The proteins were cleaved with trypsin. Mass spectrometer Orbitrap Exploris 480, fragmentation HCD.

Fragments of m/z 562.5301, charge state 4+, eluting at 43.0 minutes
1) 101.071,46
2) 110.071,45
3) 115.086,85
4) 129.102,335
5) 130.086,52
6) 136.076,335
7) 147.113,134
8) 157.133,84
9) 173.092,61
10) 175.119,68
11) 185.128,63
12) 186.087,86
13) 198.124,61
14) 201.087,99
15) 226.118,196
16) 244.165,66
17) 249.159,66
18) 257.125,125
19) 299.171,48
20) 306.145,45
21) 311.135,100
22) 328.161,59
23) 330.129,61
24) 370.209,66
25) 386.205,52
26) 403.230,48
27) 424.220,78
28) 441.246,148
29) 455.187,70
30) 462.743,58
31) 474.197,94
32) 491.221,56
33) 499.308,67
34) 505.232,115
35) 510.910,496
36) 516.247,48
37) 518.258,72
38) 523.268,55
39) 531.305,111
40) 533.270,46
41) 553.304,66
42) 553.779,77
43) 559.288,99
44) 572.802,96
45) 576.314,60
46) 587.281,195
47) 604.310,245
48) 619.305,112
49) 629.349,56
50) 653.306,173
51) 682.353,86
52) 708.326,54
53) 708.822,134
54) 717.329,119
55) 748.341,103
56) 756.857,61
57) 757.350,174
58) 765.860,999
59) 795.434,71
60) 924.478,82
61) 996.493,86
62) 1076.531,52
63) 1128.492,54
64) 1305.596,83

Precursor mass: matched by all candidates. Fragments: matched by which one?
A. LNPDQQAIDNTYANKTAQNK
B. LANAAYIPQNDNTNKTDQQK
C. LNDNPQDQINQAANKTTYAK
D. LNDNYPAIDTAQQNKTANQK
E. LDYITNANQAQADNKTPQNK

B, peptide LANAAYIPQNDNTNKTDQQK. b and y ion matches: 1 for A, 15 for B, 1 for C, 2 for D and 2 for E.

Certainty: 99%
Peak identities: immonium Q = 101.071, y1-H2O = 129.102, y1-NH3 = 130.086, immonium Y = 136.076, y1 = 147.113, a2 = 157.133, b2 = 185.128, internal AN = 186.087, internal PQ-CO = 198.124, internal PQ = 226.118, internal QQ = 257.125, b3 = 299.171, internal AAY = 306.145, internal ANAA = 328.161, b4 = 370.209, y3-NH3 = 386.205, y3 = 403.230, b5-NH3 = 424.220, b5 = 441.246, internal PQND = 455.187, y13^3+ = 510.910, y4 = 518.258, a6 = 576.314, b6-NH3 = 587.281, b6 = 604.310, y5 = 619.305, y11^2+ = 653.306, y12-H2O^2+ = 708.326, y12-NH3^2+ = 708.822, y12^2+ = 717.329, y13-H2O^2+ = 756.857, y13-NH3^2+ = 757.350, y13^2+ = 765.860, y9 = 1076.531, y11 = 1305.596